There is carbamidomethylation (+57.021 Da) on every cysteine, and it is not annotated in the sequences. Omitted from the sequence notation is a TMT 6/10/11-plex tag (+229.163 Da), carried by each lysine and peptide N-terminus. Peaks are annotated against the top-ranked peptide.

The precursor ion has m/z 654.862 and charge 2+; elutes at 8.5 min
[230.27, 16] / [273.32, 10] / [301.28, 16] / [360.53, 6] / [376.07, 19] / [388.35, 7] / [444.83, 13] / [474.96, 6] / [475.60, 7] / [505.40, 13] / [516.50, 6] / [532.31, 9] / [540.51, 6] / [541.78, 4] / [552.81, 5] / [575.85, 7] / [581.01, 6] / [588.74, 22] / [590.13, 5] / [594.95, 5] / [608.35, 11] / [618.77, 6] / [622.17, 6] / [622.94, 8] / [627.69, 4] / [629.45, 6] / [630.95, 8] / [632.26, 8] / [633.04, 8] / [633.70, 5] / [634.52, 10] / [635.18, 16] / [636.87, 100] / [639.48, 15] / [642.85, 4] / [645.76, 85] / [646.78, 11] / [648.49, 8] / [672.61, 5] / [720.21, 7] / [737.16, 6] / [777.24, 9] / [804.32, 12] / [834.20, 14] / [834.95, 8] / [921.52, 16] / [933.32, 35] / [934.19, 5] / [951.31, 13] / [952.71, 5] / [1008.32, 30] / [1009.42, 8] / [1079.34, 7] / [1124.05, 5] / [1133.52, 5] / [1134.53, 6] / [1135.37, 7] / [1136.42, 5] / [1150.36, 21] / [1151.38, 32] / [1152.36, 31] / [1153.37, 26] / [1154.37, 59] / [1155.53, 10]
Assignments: 376.07 = y(1) +K | 505.40 = y(2) +E | 720.21 = y(4) +SQ | 777.24 = y(5) +G | 834.20 = y(6) +G | 921.52 = y(7) +S | 1008.32 = y(8) +S | 301.28 = b(1) +A | 532.31 = b(4) +SSG | 804.32 = b(7) +GSQ | 933.32 = b(8) +E | 645.76 = precursor-H2O++ | 934.19 = b(8) 13C | 1009.42 = y(8) 13C
Match: ASSGGSQEK (secure)
Chemical formula: C48[13C]8H95N13[15N]2O20
Explained intensity: 31%
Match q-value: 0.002
From protein: Lysine-specific demethylase 9 (Rsbn1, Q80T69)
Species: Mus musculus
Precursor neutral mass: 1307.709 Da
Stretches of unproven order: S6-Q7

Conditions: The study's record names Homo sapiens and Mus musculus. Conditions of this sample: material: hippocampus; tmt channels: Ubqln2 knockout and wild type littermates mixed; method: TMT10-plex SPS-MS3, Orbitrap Fusion; fraction: 11. The proteins underwent trypsin digestion. Fragmentation method: CID. Expect fragment mass errors of up to 0.5 m/z.